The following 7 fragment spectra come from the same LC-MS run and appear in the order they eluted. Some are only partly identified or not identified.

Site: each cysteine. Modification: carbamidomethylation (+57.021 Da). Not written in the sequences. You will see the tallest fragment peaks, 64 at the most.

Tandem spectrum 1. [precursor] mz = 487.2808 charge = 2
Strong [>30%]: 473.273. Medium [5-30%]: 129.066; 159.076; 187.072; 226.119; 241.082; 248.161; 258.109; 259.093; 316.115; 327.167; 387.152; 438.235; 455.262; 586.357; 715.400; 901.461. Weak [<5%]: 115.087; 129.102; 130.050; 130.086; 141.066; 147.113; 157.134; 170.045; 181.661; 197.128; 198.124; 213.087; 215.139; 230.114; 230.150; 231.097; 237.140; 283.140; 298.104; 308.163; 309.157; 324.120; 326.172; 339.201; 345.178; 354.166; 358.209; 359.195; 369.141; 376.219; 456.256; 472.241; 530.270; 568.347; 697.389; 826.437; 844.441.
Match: EELLAVATK [0.55]; other [0.45]
Explained peaks: 129.102 (y1-H2O), 130.086 (y1-NH3), 147.113 (y1), 230.150 (y2-H2O), 231.097 (a2), 241.082 (b2-H2O), 248.161 (y2), 259.093 (b2), 354.166 (b3-H2O)
Probably mixed in: AGEEIPQTK, charge 2, m/z 486.75; its peaks: 129.066 (b2), 258.109 (b3), 376.219 (y3), 387.152 (b4), 473.273 (y4), 586.357 (y5), 715.400 (y6), 844.441 (y7), 901.461 (y8)

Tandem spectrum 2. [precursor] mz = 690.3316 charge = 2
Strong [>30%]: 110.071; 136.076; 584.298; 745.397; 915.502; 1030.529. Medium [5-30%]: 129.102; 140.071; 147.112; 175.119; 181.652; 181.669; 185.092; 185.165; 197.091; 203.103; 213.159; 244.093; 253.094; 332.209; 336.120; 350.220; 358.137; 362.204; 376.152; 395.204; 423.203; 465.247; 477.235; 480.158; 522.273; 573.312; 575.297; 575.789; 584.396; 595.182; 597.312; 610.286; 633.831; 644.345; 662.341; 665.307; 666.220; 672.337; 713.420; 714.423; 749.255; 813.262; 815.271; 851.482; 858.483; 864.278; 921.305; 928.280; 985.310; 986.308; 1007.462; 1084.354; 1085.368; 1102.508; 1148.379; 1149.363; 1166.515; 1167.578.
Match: no peptide assigned
Several fragments fit a peptide of similar m/z: LVHDGLTAQQAAR, charge 2, m/z 690.37; its peaks: 175.119 (y1), 213.159 (b2), 350.220 (b3), 465.247 (b4), 573.312 (y5), 644.345 (y6), 745.397 (y7), 858.483 (y8), 915.502 (y9), 1030.529 (y10)

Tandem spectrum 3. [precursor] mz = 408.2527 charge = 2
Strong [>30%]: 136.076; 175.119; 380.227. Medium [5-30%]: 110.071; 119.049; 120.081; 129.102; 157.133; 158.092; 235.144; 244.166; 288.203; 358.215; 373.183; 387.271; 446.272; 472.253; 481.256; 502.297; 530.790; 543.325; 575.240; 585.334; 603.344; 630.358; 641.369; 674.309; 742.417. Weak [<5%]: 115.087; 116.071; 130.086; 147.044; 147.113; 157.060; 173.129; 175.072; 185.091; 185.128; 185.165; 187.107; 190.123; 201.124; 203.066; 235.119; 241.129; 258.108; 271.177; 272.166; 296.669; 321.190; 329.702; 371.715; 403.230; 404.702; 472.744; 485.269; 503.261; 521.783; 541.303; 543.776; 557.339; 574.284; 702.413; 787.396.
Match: LDSLLVR [0.30]; other [0.70]
Explained peaks: 158.092 (y1-NH3), 175.119 (y1), 201.124 (a2), 387.271 (y3), 702.413 (y6)

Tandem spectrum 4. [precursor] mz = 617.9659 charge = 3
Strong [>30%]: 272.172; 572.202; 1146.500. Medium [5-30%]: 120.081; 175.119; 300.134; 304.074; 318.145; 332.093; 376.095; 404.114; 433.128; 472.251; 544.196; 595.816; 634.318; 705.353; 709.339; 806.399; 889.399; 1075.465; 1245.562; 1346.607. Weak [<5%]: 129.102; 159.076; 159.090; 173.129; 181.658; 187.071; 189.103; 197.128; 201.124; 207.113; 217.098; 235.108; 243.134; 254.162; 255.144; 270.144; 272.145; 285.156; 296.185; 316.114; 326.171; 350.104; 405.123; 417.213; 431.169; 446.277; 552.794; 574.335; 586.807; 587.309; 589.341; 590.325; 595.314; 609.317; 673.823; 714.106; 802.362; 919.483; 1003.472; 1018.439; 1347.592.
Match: FSTVAGESGSADTVRDPR [0.90]
Bonds covered: 5 of 17; Species: Bos taurus
Explained peaks: 120.081 (imm. F), 175.119 (y1), 207.113 (a2), 217.098 (b2-H2O), 235.108 (b2), 254.162 (y2-H2O), 255.144 (y2-NH3), 272.172 (y2), 318.145 (b3-H2O), 417.213 (b4-H2O), 472.251 (internal-DTVR), 673.823 (y13^2), 709.339 (y14^2)

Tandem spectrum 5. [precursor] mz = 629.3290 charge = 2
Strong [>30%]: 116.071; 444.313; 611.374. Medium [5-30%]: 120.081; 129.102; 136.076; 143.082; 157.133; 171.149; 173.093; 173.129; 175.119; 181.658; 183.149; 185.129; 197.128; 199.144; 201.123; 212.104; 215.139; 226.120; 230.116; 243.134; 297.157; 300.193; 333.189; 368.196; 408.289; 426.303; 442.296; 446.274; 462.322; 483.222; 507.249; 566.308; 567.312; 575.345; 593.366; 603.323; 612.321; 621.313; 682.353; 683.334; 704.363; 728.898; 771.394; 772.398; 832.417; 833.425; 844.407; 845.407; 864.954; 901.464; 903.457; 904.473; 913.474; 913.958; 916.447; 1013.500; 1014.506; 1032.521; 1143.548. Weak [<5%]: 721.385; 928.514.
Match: VVTVDPAQAFGGP [0.65]; other [0.35]
Explained peaks: 116.071 (y1), 120.081 (imm. F), 171.149 (a2), 173.093 (y2), 199.144 (b2), 212.104 (y3-H2O), 230.116 (y3), 300.193 (b3)

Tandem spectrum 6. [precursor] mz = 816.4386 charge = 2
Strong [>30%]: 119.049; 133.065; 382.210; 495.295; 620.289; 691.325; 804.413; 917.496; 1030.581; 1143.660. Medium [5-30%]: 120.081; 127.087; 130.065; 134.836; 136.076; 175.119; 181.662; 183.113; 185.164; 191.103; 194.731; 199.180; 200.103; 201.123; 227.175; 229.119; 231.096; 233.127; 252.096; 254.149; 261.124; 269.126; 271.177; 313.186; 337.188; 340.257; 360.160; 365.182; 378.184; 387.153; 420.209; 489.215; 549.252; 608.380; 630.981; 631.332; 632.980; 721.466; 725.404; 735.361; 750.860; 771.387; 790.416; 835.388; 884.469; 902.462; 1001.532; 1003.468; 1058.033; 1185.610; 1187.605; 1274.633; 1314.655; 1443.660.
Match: unidentified

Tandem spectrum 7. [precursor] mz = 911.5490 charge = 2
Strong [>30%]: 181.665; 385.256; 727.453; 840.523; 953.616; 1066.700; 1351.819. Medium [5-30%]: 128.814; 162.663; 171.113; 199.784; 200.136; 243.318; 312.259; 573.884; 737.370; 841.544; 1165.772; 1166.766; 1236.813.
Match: unassigned

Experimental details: Sampled organism(s): Mycobacterium tuberculosis H37Rv. Enzyme: trypsin. Acquired on Orbitrap Eclipse.